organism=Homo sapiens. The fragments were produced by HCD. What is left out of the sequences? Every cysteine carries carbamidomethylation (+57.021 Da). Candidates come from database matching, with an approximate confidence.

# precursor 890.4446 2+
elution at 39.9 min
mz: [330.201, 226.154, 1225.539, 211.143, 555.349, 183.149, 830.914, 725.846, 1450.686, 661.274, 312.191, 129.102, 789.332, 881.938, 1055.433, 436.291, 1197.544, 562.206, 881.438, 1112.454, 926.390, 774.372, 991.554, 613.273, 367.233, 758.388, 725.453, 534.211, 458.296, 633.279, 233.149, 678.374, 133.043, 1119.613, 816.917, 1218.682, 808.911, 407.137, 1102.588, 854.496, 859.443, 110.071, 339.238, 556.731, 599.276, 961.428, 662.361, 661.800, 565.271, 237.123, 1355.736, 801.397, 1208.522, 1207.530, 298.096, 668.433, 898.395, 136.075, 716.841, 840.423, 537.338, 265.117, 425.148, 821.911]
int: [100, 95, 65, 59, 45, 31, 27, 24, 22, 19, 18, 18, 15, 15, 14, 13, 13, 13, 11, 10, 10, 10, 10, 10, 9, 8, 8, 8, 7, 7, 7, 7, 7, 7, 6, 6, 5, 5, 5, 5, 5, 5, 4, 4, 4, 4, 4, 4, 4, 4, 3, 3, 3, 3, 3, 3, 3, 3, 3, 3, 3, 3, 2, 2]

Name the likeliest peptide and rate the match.
- YTCHVQHEGLPKPLT - 99%

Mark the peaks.
330.201: y3, 226.154: internal-PK, 1225.539: b10, 211.143: internal-LP, 555.349: y5, 183.149: internal-LP-CO, 830.914: b14^2, 725.846: b12^2, 1450.686: b12, 661.274: b5, 312.191: y3-H2O, 789.332: b6, 881.938: precursor-NH3^2, 1055.433: b8, 436.291: internal-LPKP, 1197.544: a10, 562.206: b4, 881.438: precursor-H2O^2, 1112.454: b9, 926.390: b7, 774.372: b13^2, 991.554: y9, 613.273: b10^2, 758.388: y13^2, 725.453: y7, 534.211: a4, 458.296: y4, 633.279: a5, 233.149: y2, 678.374: y12^2, 133.043: immonium C(cam), 1119.613: y10, 1218.682: y11, 808.911: y14^2, 407.137: b3-H2O, 1102.588: y10-NH3, 854.496: y8, 110.071: immonium H, 339.238: internal-LPK, 556.731: b9^2, 661.800: b11^2, 237.123: a2, 1355.736: y12, 1208.522: b10-NH3, 1207.530: b10-H2O, 298.096: internal-CH, 668.433: y6, 898.395: a7, 136.075: immonium Y, 716.841: b12-H2O^2, 537.338: y5-H2O, 265.117: b2, 425.148: b3, 821.911: b14-H2O^2

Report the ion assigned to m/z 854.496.
At m/z 854.496 the ion is y8, which denotes the last 8 residues (EGLPKPLT), charge 1+.

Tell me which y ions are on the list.
y2, y3, y4, y5, y6, y7, y8, y9, y10, y11, y12, y13 and y14.

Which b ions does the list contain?
b2, b3, b4, b5, b6, b7, b8, b9, b10, b11, b12, b13 and b14.